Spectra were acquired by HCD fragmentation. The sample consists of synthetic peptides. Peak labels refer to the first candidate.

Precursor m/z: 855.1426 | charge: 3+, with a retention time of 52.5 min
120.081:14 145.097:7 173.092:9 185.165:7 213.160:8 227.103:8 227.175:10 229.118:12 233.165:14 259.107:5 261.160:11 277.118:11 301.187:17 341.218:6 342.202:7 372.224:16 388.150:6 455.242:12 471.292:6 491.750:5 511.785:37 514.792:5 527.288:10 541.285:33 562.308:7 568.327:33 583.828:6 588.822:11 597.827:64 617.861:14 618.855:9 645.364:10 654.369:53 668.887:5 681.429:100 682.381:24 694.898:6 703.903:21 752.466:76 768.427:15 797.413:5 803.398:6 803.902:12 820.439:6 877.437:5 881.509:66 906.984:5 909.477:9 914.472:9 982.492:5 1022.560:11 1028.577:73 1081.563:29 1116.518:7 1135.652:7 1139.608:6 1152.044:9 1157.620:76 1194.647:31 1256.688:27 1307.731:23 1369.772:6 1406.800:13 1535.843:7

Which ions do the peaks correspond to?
{"y3": 301.187, "y4": 372.224, "y5": 471.292, "y7": 681.429, "y7^2": 341.218, "y8": 752.466, "y9": 881.509, "y10": 1028.577, "y10^2": 514.792, "y11": 1157.620, "y12": 1256.688, "y13": 1369.772, "b2": 173.092, "b7": 797.413, "b9": 982.492, "b9^2": 491.750, "b10": 1081.563, "b10^2": 541.285, "b11": 1194.647, "b11^2": 597.827, "b12": 1307.731, "b12^2": 654.369, "b13": 1406.800, "b13^2": 703.903, "b14": 1535.843, "b14^2": 768.427, "y11-H2O": 1139.608, "b11-H2O^2": 588.822, "b12-H2O^2": 645.364, "b13-H2O^2": 694.898, "a2": 145.097, "int. VL-CO": 185.165, "int. VL": 213.160, "int. PE": 227.103, "int. LL": 227.175, "int. VE": 229.118, "int. EF-H2O": 259.107, "int. EF": 277.118, "int. LVE": 342.202, "F immonium": 120.081}

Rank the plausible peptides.
ATPELERQGVLLVEFEAPLVAGPK
Confidence: 99%

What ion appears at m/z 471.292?
Identity of m/z 471.292: y5 - the last 5 residues (VAGPK), charge 1+.

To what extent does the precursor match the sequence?
The calculated m/z comes out at 855.1425, for an error of +0.1 ppm.

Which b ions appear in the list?
b2, b7, b9, b10, b11, b12, b13 and b14.

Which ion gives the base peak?
mz=681.429; ion=y7; description=the last 7 residues (PLVAGPK), charge 1+